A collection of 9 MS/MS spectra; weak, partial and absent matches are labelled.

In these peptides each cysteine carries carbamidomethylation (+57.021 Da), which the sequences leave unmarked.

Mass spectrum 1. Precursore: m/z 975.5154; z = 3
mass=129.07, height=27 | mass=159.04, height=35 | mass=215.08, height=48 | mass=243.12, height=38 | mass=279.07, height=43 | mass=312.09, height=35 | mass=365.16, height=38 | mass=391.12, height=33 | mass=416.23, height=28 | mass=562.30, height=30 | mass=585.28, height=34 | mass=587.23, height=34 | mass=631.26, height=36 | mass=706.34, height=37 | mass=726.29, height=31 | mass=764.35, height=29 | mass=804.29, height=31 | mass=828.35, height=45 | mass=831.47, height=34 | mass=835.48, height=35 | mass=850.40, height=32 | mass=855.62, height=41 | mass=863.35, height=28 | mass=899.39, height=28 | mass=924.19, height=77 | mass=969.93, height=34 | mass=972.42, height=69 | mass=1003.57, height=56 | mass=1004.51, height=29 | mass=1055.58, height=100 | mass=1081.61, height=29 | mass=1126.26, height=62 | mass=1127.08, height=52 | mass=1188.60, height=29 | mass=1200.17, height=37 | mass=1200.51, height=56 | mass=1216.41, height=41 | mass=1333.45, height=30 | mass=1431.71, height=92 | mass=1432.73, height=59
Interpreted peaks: -
Candidates, best first: no reliable match

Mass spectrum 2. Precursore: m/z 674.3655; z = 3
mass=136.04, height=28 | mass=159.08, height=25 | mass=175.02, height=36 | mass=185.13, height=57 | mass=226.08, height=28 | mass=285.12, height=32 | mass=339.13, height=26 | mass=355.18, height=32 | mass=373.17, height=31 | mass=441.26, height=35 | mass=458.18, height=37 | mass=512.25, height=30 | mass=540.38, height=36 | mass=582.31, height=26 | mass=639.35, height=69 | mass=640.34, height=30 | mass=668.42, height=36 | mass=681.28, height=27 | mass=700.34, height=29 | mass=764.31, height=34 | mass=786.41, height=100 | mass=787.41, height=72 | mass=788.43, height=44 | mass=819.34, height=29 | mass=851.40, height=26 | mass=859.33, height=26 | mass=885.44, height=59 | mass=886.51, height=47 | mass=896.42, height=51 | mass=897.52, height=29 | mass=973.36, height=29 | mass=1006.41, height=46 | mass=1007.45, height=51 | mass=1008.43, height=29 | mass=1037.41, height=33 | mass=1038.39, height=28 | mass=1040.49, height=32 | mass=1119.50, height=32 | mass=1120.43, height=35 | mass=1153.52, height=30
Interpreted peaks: [(786.41, "b8"), (639.35, "b7"), (885.44, "b9"), (540.38, "b6"), (668.42, "p-H2O(3+)"), (175.02, "y1"), (441.26, "b5"), (764.31, "y7"), (1037.41, "y10"), (640.34, "b7 M+1"), (1038.39, "y10 M+1"), (851.40, "y8")]
Candidates, best first:
1. KAGALVVFVVDASGSM(ox)ALNR [90%]
Formula: C88H149N25O27S; Error: -1.4 ppm; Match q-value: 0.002; Protein match: Mg-protoporphyrin IX chelatase (Tery_4967, Q10V43); Organism: Trichodesmium erythraeum

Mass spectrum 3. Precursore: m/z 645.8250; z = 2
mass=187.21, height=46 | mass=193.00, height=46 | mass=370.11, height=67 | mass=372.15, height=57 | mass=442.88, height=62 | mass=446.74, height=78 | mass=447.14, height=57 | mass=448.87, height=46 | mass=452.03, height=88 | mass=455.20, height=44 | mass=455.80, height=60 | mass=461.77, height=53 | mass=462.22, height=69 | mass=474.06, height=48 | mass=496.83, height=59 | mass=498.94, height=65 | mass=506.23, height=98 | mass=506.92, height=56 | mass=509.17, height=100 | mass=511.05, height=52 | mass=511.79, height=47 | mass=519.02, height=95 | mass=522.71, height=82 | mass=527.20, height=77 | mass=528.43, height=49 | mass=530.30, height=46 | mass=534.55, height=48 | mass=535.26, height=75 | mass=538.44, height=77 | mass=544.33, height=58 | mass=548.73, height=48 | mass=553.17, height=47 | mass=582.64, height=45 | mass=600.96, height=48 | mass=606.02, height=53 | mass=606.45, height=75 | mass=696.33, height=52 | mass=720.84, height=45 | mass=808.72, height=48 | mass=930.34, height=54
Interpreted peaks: -
Candidates, best first: no reliable match

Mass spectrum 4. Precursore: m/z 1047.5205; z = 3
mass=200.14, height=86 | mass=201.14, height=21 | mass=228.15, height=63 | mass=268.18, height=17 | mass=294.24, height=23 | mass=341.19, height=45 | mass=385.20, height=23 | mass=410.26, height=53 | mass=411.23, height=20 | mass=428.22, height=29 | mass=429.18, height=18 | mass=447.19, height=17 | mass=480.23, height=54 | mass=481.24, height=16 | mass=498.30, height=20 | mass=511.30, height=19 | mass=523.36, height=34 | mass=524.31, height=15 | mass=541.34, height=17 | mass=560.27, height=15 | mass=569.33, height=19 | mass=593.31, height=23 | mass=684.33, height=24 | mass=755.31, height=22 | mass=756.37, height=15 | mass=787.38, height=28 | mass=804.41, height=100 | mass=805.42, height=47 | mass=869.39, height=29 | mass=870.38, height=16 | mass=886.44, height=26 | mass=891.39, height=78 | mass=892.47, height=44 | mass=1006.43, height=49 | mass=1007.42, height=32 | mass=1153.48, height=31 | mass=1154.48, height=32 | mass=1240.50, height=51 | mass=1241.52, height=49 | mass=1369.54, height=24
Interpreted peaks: -
Candidates, best first: no reliable match

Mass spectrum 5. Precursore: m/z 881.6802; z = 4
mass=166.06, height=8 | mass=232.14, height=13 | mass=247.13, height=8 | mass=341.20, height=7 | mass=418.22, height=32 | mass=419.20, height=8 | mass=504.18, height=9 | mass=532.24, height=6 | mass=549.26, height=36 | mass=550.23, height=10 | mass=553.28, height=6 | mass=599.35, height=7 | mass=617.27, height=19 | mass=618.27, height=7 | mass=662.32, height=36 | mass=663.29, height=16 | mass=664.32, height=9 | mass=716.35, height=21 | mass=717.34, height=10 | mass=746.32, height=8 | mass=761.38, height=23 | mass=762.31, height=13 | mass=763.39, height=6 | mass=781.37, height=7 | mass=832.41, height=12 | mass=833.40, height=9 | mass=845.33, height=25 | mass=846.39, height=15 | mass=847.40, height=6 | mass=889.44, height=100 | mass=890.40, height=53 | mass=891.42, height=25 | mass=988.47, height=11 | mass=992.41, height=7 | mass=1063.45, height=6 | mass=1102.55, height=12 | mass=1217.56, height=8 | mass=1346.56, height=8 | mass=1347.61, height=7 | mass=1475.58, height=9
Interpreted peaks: -
Candidates, best first: no peptide assigned

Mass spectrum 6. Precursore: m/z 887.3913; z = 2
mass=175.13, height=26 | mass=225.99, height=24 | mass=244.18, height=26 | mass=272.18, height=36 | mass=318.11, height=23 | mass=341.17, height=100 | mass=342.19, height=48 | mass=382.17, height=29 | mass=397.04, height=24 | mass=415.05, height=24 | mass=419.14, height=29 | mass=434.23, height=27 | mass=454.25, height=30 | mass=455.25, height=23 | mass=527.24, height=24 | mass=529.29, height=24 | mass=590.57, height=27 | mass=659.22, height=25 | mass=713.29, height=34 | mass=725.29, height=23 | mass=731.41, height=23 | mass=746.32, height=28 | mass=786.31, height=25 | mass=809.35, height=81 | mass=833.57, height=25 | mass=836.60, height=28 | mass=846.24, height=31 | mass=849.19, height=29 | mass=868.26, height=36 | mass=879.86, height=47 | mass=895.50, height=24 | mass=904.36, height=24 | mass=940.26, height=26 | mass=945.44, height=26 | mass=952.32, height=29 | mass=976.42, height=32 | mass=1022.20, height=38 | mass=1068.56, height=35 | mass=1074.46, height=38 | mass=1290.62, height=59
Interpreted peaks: -
Candidates, best first: unassigned

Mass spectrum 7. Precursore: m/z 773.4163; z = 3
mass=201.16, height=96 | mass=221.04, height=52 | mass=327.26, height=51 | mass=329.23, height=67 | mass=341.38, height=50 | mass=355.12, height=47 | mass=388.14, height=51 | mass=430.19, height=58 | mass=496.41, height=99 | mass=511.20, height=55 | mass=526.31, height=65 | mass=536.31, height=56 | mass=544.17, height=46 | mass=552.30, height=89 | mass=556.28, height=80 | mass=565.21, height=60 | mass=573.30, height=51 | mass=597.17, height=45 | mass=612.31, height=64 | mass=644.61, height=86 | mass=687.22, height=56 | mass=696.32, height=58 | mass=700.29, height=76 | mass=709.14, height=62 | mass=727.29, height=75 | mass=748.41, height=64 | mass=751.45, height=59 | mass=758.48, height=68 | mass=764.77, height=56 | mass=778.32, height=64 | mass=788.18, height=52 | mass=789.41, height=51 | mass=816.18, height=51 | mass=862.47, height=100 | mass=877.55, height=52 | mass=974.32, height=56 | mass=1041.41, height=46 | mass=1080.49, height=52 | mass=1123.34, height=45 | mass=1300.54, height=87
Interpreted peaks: -
Candidates, best first: no confident match

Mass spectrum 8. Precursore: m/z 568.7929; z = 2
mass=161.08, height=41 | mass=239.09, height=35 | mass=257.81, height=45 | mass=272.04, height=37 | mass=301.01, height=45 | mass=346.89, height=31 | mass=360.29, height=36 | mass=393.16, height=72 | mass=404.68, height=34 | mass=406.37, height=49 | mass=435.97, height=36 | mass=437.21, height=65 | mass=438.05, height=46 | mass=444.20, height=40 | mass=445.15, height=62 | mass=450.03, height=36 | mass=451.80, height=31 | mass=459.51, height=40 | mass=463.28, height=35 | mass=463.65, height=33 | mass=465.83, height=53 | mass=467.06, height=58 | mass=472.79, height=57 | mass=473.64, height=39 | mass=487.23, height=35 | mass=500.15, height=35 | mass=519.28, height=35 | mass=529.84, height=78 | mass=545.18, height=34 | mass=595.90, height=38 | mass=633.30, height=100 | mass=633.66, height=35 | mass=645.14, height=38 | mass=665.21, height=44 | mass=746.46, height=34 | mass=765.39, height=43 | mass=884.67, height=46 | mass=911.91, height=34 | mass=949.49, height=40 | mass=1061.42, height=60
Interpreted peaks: [(633.30, "y7"), (161.08, "a2"), (360.29, "y4"), (746.46, "y8")]
Candidates, best first:
1. STSDLSVSAAAK [60%]

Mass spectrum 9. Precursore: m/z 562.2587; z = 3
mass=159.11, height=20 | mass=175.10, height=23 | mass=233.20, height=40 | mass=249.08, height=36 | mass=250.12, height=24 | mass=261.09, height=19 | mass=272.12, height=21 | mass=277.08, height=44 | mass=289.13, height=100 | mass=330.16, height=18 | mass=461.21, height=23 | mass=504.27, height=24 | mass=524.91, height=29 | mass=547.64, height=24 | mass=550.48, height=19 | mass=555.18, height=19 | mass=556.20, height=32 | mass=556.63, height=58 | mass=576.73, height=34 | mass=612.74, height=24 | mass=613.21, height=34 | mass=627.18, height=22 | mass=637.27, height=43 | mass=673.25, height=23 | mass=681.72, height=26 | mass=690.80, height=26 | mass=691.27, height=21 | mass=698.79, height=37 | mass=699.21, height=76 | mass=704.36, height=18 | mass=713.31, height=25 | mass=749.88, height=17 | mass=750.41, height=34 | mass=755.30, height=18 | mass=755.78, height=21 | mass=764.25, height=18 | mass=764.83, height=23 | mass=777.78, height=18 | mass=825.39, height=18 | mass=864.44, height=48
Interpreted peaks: -
Candidates, best first: no reliable match

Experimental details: The sample analysed here came from Trichodesmium erythraeum IMS101. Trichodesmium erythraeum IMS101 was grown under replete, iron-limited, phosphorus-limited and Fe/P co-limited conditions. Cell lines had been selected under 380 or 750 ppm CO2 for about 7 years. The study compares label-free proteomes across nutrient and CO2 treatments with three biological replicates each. Recorded for this sample: strain: IMS101. The enzyme used for digestion was trypsin. The mass spectrometer used for acquisition was Orbitrap Fusion. Fragment m/z values are accurate only to about 0.5.